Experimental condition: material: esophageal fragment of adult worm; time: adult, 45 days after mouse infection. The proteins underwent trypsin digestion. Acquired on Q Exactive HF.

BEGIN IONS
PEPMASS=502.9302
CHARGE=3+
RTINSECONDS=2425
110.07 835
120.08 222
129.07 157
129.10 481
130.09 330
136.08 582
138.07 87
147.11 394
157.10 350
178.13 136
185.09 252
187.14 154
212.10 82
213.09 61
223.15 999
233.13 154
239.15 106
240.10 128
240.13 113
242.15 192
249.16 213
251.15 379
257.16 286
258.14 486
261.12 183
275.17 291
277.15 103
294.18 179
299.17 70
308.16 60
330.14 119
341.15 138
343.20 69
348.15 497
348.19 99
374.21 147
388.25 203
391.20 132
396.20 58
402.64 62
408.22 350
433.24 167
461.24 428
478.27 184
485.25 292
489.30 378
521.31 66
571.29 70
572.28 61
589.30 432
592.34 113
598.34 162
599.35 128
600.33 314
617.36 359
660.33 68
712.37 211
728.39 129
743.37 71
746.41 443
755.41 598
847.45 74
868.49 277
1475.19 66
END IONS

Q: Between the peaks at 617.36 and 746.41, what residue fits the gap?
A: The gap amounts to 129.05; the matching residue is glutamate (E) at residue mass 129.04.

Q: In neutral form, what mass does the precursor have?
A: Mass (neutral) 1505.769 Da, computed as (m/z − 1.00728) × 3.

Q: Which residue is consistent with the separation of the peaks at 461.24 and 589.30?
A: The two peaks differ by 128.06; this matches glutamine (Q), residue mass 128.06.

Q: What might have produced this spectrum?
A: SPYLQATEQTIQK [near certain]

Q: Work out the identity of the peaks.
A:
y1-H2O+: 129.10
y1-NH3+: 130.09
Imm-Y: 136.08
y1+: 147.11
a2+: 157.10
b2+: 185.09
int(PY-CO): 233.13
int(LQ): 242.15
int(YL-CO): 249.16
y2-H2O+: 257.16
y2-NH3+: 258.14
int(PY): 261.12
y2+: 275.17
int(YL): 277.15
b3-H2O+: 330.14
int(QTI): 343.20
b3+: 348.15
int(PYL): 374.21
y3+: 388.25
a4+: 433.24
b4+: 461.24
y4+: 489.30
b5-H2O+: 571.29
b5+: 589.30
y5-H2O+: 599.35
y5-NH3+: 600.33
y5+: 617.36
b6+: 660.33
y6-H2O+: 728.39
b7-H2O+: 743.37
y6+: 746.41
y7+: 847.45
Probably mixed in: HIYAINFK, charge 2, m/z 503.28; its peaks: b2+ 251.15, y2+ 294.18, y3+ 408.22, b4+ 485.25, y4+ 521.31, y5+ 592.34, b5+ 598.34, b6+ 712.37, y6+ 755.41, y7+ 868.49